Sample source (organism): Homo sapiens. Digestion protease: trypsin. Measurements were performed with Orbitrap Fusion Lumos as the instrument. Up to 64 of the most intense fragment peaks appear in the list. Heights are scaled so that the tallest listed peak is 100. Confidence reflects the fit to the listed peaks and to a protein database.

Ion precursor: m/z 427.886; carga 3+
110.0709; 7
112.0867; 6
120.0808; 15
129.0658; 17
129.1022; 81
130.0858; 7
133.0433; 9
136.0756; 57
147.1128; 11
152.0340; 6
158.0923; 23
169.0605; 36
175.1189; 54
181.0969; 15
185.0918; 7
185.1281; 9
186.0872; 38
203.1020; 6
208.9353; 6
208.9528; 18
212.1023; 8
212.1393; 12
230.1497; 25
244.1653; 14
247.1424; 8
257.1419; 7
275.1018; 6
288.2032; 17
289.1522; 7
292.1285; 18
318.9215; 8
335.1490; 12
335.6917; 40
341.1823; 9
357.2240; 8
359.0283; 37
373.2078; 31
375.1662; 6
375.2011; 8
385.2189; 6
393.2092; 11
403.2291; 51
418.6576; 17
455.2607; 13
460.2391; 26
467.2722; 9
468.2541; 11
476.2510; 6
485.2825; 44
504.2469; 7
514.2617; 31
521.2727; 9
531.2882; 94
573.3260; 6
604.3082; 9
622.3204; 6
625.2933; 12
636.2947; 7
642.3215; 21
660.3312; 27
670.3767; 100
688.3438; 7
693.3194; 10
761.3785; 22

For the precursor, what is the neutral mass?
By the relation M = (m/z − 1.00728) × 3, M is 1280.636 Da.

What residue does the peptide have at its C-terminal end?
Arginine, symbol R.

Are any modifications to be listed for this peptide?
Yes, it carries formylation on S8.

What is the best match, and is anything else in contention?
TKYQTEQS[Formyl]LR
Reliability: 90%
Close rivals: n/a

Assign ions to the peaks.
531.29 [y4], 136.08 [immonium Y], 175.12 [y1], 403.23 [y3], 514.26 [y4-NH3], 660.33 [y5], 230.15 [b2], 158.09 [y1-NH3], 761.38 [y6], 642.32 [y5-H2O], 288.20 [y2], 212.14 [b2-H2O], 393.21 [b3], 604.31 [b5-H2O], 521.27 [b4], 375.20 [b3-H2O], 504.25 [b4-NH3], 257.14 [y4-H2O++], 112.09 [immonium R-NH3], 622.32 [b5], 385.22 [y3-H2O]

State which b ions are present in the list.
b2, b3, b4 and b5.

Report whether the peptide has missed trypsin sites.
1, C-terminal to K2.

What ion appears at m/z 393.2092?
m/z 393.2092 is assigned as b3, that is, the first 3 residues (TKY), charge 1+.